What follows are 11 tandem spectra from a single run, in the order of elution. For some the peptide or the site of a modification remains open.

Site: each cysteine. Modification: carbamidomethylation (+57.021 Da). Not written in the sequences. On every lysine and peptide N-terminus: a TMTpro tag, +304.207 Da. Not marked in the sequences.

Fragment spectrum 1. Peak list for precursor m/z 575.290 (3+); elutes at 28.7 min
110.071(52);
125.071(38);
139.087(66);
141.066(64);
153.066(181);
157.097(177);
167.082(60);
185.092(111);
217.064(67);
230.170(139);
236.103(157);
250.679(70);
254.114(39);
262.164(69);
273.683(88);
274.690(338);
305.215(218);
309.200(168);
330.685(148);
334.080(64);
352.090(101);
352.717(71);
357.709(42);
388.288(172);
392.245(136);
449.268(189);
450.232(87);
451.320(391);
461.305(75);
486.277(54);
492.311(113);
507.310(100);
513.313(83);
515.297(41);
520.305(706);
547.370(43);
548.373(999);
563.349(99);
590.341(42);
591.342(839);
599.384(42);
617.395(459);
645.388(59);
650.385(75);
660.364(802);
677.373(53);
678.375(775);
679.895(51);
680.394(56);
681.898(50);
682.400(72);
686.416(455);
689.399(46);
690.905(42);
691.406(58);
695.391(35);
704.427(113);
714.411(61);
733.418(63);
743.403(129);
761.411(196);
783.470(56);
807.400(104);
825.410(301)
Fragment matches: 157.097 internal PS-CO, 167.082 internal PS-H2O, 185.092 internal PS, 274.690 y2++, 305.215 cleaved tag, 309.200 y3-H3PO4++, 334.080 internal PSS(+79.97)-H2O, 352.090 internal PSS(+79.97), 352.717 y4-H3PO4++, 392.245 b1, 449.268 b2, 450.232 y5++, 451.320 y1, 492.311 a3, 520.305 b3, 548.373 y2, 563.349 a4, 591.342 b4, 617.395 y3-H3PO4, 660.364 b5-H2O, 678.375 b5, 704.427 y4-H3PO4, 761.411 b6-CH4SO, 807.400 b6-H2O, 825.410 b6
Sequences that fit:
1. SGAASM(+15.99)PSS(+79.97)PK (confidence 98%)
Modified residues: oxidation on M6 and phosphorylation on S9
Calculated monoisotopic mass: 1722.8509 Da

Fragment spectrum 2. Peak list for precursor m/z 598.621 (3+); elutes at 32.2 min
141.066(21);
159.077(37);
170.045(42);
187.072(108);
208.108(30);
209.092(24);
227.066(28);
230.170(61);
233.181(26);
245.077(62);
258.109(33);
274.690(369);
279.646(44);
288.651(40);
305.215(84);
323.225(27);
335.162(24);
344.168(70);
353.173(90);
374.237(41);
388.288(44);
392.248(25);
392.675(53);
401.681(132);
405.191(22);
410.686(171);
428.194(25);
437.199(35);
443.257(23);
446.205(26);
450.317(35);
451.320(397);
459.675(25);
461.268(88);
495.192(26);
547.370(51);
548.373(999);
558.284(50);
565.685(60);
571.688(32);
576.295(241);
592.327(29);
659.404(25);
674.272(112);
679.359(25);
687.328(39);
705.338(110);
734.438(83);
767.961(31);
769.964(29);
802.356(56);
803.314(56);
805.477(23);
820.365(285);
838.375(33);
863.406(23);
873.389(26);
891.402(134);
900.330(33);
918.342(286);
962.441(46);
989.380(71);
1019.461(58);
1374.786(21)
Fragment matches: 159.077 internal DA-CO, 187.072 internal DA, 227.066 internal DE-H2O, 245.077 internal DE, 258.109 internal DAA, 274.690 y2++, 305.215 cleaved tag, 392.248 b1, 451.320 y1, 461.268 b2-H3PO4, 548.373 y2, 576.295 b3-H3PO4, 659.404 y3-H2O, 674.272 b3, 705.338 b4-H3PO4, 734.438 y4, 803.314 b4, 805.477 y5, 820.365 b5-H3PO4, 891.402 b6-H3PO4, 900.330 b5-H2O, 918.342 b5, 962.441 b7-H3PO4, 989.380 b6, 1019.461 b8-H3PO4
Sequences that fit:
1. SS(+79.97)DEDAAGEPK (confidence 80%)
2. S(+79.97)SDEDAAGEPK (confidence 15%)

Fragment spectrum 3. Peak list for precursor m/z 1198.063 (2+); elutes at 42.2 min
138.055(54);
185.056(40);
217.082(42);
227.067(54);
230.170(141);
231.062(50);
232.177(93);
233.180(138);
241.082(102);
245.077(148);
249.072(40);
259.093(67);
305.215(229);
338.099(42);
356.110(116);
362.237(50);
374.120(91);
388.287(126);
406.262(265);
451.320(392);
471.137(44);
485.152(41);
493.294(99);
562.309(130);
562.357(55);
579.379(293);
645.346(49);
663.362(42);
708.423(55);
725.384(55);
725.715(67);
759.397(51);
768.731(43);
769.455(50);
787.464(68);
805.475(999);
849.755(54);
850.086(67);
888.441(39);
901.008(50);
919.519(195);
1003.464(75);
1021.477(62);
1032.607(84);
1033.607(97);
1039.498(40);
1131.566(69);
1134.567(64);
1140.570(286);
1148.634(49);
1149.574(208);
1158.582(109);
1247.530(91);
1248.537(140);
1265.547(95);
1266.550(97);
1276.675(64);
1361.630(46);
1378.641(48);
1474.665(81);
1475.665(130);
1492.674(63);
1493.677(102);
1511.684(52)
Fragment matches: 217.082 internal ED-CO, 227.067 internal ED-H2O, 245.077 internal ED, 305.215 cleaved tag, 356.110 internal EDE-H2O, 374.120 internal EDE, 406.262 b1, 451.320 y1, 493.294 b2, 562.357 y2-NH3, 579.379 y2, 663.362 b4-H3PO4, 708.423 y3, 787.464 y4-H2O, 805.475 y4, 919.519 y5, 1021.477 b7-H3PO4, 1032.607 y6, 1033.607 y6 isotope, 1265.547 b9-H3PO4, 1266.550 b9-H3PO4 isotope, 1276.675 y8, 1378.641 b10-H3PO4, 1492.674 b11-H3PO4, 1493.677 b11-H3PO4 isotope
Sequences that fit:
1. TSS(+79.97)TNEDEDLNPEQK (confidence 80%)
2. TSST(+79.97)NEDEDLNPEQK (confidence 20%)

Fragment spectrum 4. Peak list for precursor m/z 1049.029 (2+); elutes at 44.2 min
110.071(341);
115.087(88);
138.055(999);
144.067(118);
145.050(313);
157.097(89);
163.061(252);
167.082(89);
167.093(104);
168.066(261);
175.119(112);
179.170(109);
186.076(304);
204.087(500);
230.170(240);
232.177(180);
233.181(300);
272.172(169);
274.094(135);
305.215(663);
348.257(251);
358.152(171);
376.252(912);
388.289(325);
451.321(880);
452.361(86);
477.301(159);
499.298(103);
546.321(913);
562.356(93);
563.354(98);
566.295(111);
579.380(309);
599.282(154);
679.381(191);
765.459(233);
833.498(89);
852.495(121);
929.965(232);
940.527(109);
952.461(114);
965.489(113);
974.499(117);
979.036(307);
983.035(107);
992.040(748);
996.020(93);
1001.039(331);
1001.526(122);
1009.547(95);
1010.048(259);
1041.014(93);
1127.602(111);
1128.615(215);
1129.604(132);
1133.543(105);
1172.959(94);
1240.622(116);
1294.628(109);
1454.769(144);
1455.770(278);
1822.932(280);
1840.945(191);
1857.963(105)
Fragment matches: 305.215 cleaved tag, 348.257 a1, 376.252 b1, 451.321 y1, 477.301 b2, 546.321 b3-H3PO4, 562.356 y2-NH3, 579.380 y2, 765.459 y3, 852.495 y4, 1127.602 y7
Sequences that fit:
1. ATS(+79.97)PTQSTSSWQK (confidence 95%)
Modified residues: phosphorylation on S3
Calculated monoisotopic mass: 2096.0436 Da
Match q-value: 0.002

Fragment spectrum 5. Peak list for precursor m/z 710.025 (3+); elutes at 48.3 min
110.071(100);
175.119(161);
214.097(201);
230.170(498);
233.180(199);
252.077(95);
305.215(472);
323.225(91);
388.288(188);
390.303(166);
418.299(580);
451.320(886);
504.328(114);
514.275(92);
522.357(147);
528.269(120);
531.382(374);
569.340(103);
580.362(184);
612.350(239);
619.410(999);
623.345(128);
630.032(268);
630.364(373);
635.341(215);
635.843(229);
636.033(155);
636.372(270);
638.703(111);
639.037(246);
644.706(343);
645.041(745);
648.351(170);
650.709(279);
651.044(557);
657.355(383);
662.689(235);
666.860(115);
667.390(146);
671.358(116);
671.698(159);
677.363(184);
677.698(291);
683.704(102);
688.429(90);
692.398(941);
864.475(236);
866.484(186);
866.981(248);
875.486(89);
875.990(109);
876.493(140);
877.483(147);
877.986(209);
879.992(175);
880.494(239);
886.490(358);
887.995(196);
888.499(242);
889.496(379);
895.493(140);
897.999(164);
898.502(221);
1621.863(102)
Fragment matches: 305.215 cleaved tag, 390.303 a1, 418.299 b1, 451.320 y1, 522.357 y2, 531.382 b2, 619.410 y3, 677.363 p-H3PO4+++, 677.698 p-H3PO4+++ isotope, 688.429 y4-H3PO4
Sequences that fit:
1. LITS(+79.97)EEERS(+79.97)PAK (confidence 70%)
2. LIT(+79.97)SEEERS(+79.97)PAK (confidence 20%)

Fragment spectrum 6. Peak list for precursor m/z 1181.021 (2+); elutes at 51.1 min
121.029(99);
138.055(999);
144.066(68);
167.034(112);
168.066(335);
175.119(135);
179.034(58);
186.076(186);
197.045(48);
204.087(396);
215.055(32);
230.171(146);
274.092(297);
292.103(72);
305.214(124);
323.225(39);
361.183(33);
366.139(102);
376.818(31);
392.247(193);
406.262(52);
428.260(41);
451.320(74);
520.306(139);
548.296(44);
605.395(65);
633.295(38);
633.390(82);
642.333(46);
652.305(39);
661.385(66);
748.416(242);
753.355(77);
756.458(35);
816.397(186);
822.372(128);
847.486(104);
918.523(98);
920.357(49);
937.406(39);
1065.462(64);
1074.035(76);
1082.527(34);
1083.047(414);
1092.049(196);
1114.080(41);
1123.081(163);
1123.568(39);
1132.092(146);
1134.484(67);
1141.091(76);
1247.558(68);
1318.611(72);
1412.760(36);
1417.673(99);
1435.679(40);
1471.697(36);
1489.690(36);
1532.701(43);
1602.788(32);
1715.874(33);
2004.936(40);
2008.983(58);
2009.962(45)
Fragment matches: 175.119 y1, 305.214 cleaved tag, 361.183 y3, 392.247 b1, 520.306 b2, 605.395 a3, 633.390 b3, 652.305 y5, 748.416 b4, 753.355 y6, 822.372 y7-H3PO4, 847.486 b5, 918.523 b6, 920.357 y7, 937.406 y8-H3PO4, 1065.462 y9-H3PO4
Sequences that fit:
1. SQIDVALS(+79.97)QDS(+79.97)TYQGER (confidence 95%)
Modified residues: phosphorylation on S8 and phosphorylation on S11
Calculated monoisotopic mass: 2360.0259 Da
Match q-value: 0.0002

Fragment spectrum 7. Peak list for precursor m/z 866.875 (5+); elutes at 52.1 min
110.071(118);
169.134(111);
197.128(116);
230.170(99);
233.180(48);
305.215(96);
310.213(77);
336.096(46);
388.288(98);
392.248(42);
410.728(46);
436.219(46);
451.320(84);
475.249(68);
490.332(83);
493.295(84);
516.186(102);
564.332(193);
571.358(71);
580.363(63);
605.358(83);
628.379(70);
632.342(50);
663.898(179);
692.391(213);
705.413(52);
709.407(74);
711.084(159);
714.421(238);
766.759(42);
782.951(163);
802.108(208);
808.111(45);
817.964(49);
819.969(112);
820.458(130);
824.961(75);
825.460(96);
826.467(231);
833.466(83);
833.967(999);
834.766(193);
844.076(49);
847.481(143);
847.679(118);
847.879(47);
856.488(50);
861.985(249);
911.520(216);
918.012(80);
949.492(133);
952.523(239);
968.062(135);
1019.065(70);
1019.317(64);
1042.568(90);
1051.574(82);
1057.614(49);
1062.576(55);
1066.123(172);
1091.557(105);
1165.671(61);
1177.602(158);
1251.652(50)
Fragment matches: 110.071 imm(H), 169.134 internal PV-CO, 197.128 internal PV, 305.215 cleaved tag, 310.213 internal PVI, 336.096 internal PAS(+79.97), 392.248 b1, 451.320 y1, 490.332 internal GK, 493.295 b2, 564.332 b3, 571.358 y4++, 580.363 y2, 605.358 internal DGK, 628.379 y5++, 663.898 y6++, 692.391 b4, 705.413 y7-H2O++, 709.407 y3, 711.084 y14+++, 714.421 y7++, 782.951 y8++, 824.961 b10-H2O++, 825.460 b10-NH3++, 826.467 y9++, 833.967 b10++, 861.985 y10++, 911.520 y11++, 918.012 b12++, 949.492 b6, 952.523 b13-H3PO4++, 968.062 y12++, 1051.574 b15-H3PO4++, 1057.614 y14-NH3++, 1062.576 b7, 1066.123 y14++, 1091.557 b15-H2O++, 1177.602 b8
Sequences that fit:
1. STAQQELDGKPAS(+79.97)PTPVIVASHTANKEEK (confidence 90%)
2. STAQQELDGKPASPT(+79.97)PVIVASHTANKEEK (confidence 10%)
Modified residues: phosphorylation on S13
Calculated monoisotopic mass: 4329.3364 Da
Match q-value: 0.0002

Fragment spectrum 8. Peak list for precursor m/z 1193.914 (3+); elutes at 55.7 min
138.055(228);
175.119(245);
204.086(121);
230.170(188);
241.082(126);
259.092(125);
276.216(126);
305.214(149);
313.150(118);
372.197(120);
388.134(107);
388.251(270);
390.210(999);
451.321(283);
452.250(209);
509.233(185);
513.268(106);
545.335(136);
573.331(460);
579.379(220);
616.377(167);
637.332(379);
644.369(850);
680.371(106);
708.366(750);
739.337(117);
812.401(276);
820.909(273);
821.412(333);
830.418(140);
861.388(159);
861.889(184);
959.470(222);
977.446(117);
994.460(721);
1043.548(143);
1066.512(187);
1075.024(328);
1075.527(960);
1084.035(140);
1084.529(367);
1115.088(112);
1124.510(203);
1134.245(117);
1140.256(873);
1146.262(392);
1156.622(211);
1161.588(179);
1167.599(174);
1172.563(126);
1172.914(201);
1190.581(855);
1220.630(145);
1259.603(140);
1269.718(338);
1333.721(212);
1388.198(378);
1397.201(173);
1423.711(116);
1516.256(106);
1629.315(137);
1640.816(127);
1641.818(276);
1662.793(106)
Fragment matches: 175.119 y1, 305.214 cleaved tag, 313.150 internal PSQ, 372.197 y3-H2O, 390.210 y3, 452.250 b1, 509.233 internal PPAQD, 513.268 internal PSQSL, 573.331 b3-CH4SO, 637.332 b3, 644.369 b4-CH4SO, 680.371 a4, 708.366 b4, 739.337 y6, 820.909 y15-H3PO4++, 821.412 y15-H3PO4++ isotope, 861.388 y15-NH3++, 861.889 y15-NH3++ isotope, 994.460 y9, 1043.548 b8-CH4SO, 1075.024 y20-H3PO4++, 1075.527 y10-H2O, 1156.622 b9-CH4SO, 1172.563 y11-H2O, 1190.581 y11, 1220.630 b9, 1259.603 y12-H3PO4, 1269.718 b10-CH4SO, 1333.721 b10, 1640.816 y15-H3PO4
Sequences that fit:
1. M(+15.99)GQAPSQSLLPPAQDQPRS(+79.97)PVPSAFSDQSR (confidence 90%)
Modified residues: oxidation on M1 and phosphorylation on S19
Calculated monoisotopic mass: 3578.7150 Da
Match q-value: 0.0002

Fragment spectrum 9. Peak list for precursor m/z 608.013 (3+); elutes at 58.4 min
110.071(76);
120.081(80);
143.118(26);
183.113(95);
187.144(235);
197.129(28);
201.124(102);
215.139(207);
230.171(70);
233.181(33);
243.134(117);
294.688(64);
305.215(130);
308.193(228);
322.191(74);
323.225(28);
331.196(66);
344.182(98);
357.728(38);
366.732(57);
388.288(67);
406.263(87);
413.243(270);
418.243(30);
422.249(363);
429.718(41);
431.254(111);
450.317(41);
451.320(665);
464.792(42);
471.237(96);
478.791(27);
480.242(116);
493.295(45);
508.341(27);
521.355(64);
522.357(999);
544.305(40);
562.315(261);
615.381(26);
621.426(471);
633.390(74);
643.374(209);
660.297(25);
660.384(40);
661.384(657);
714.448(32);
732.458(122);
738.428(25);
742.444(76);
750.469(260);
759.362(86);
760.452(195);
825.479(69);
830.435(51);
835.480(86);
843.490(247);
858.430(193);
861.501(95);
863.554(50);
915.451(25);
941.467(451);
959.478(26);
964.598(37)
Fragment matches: 183.113 internal VT-H2O, 187.144 internal TL-CO, 197.129 internal TL-H2O, 201.124 internal VT, 215.139 internal TL, 243.134 internal LE, 305.215 cleaved tag, 344.182 internal TLE, 366.732 y4-H2O++, 406.263 b1, 451.320 y1, 493.295 b2, 522.357 y2, 562.315 b3-H3PO4, 621.426 y3, 660.297 b3, 661.384 b4-H3PO4, 732.458 y4-H2O, 750.469 y4, 759.362 b4, 760.452 b5-H3PO4, 830.435 a5, 858.430 b5, 861.501 b6-H3PO4, 863.554 y5, 941.467 b6-H2O, 959.478 b6, 964.598 y6
Sequences that fit:
1. TSS(+79.97)VVTLEVAK (confidence 95%)
Modified residues: phosphorylation on S3
Calculated monoisotopic mass: 1821.0146 Da
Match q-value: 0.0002

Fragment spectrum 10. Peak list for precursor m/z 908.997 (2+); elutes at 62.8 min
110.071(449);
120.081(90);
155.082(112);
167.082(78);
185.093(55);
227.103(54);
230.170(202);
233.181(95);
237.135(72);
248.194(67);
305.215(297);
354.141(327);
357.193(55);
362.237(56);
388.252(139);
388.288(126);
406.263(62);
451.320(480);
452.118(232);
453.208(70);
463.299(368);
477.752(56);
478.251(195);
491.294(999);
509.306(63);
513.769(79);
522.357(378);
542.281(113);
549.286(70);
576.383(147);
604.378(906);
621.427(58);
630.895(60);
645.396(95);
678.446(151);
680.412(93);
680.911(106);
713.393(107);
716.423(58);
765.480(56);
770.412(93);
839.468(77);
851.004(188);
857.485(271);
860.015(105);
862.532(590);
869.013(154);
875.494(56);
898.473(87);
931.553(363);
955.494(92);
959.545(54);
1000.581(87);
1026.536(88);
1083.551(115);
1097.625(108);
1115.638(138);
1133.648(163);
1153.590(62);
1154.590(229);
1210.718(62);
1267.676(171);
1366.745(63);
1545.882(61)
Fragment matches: 167.082 internal PS-H2O, 185.093 internal PS, 305.215 cleaved tag, 451.320 y1, 463.299 a1, 491.294 b1, 522.357 y2, 576.383 a2, 604.378 b2, 621.427 y3, 678.446 y4, 765.480 y5, 857.485 b5-H3PO4, 860.015 p-H3PO4++, 862.532 y6, 931.553 y7-H3PO4, 1115.638 y9-H3PO4
Sequences that fit:
1. WLPSS(+79.97)PSGVAK (confidence 85%)
2. WLPS(+79.97)SPSGVAK (confidence 15%)
Modified residues: phosphorylation on S5
Calculated monoisotopic mass: 1815.9781 Da
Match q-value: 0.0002

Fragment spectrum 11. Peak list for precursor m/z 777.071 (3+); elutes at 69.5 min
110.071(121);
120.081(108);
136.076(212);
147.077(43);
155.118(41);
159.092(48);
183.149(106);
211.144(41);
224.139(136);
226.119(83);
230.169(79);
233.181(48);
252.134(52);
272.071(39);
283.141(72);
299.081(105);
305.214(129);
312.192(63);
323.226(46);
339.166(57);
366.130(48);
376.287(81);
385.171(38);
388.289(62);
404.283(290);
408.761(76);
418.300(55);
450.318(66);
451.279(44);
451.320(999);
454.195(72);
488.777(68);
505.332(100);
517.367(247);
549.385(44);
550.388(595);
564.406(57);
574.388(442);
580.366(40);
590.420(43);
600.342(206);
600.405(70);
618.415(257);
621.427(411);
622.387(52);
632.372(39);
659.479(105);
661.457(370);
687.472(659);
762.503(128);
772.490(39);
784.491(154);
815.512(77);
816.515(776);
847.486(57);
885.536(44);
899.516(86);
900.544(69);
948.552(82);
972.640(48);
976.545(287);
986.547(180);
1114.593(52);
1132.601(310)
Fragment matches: 136.076 imm(Y), 305.214 cleaved tag, 366.130 internal SDY, 376.287 a1, 404.283 b1, 451.320 y1, 517.367 b2, 550.388 y2, 574.388 b3, 621.427 y3, 659.479 a4, 687.472 b4, 784.491 y4, 816.515 b5, 899.516 y5, 948.552 a6, 976.545 b6, 986.547 y6, 1132.601 b8-H3PO4
Sequences that fit:
1. VIGIECSS(+79.97)ISDYAVK (confidence 65%)
2. VIGIECS(+79.97)SISDYAVK (confidence 35%)

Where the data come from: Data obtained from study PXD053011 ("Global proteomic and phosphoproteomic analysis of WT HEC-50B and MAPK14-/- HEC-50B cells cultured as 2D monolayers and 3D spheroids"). In terms of species, the sample is from Homo sapiens. Sample conditions: strain: HEC-50B; material: cells; time: 12 days culture; extract: phosphopeptides (Fe-NTA enrichment); mixed conditions: wild type and MAPK14 knockout, 2D monolayer and 3D spheroid; fraction: 3. Cleavage enzyme: trypsin. Instrument = Orbitrap Exploris 480; fragmentation = HCD.